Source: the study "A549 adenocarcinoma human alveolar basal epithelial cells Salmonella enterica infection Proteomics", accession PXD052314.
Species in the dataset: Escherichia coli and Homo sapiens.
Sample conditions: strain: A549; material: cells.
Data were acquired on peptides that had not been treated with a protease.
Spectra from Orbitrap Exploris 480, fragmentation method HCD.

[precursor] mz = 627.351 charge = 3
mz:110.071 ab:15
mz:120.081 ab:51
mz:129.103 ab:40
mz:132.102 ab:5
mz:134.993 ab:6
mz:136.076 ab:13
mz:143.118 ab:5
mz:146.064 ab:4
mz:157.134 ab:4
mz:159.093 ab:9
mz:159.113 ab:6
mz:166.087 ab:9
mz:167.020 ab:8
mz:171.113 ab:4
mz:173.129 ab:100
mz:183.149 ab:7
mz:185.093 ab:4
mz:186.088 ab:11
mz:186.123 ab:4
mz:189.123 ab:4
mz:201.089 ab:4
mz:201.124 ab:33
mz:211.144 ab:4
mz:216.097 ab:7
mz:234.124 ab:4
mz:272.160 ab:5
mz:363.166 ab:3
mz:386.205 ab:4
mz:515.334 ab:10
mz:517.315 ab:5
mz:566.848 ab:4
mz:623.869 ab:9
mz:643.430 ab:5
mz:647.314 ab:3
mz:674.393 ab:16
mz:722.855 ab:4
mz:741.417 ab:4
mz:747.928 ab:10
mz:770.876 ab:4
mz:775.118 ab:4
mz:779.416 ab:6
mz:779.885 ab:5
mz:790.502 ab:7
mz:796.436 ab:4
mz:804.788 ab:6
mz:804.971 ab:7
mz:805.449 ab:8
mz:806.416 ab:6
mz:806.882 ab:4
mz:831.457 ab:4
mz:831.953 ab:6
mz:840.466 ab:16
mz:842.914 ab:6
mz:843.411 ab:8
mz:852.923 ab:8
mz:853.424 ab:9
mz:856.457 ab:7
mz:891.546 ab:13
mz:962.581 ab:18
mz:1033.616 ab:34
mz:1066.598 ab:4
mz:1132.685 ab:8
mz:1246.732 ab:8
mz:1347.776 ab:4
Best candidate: SIANFTNVAATFKGIVRA [0.99]
Chemical formula: C85H138N24O24 | Calculated mass: 1879.0316 Da | Intensity explained: 62% | Cleavages seen: 12 of 17 | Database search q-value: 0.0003 | Protein's organism: Homo sapiens | Observed mass: 1879.031 Da | Residues whose order the peaks leave open: S1-I2, G14-A18
Matched peaks: 120.081 is immonium F, 143.118 is internal VA-CO, 171.113 is internal VA, 173.129 is a2, 186.088 is internal AN, 186.123 is internal KG, 201.124 is b2, 216.097 is internal TN, 272.160 is b3, 363.166 is internal NFT, 386.205 is b4, 515.334 is y5, 517.315 is y10++, 566.848 is y11++, 623.869 is y12++, 643.430 is y6, 674.393 is y13++, 747.928 is y14++, 790.502 is y7, 796.436 is y15-NH3++, 831.457 is y16-H2O++, 831.953 is y16-NH3++, 840.466 is y16++, 891.546 is y8, 962.581 is y9, 1033.616 is y10, 1132.685 is y11, 1246.732 is y12, 1347.776 is y13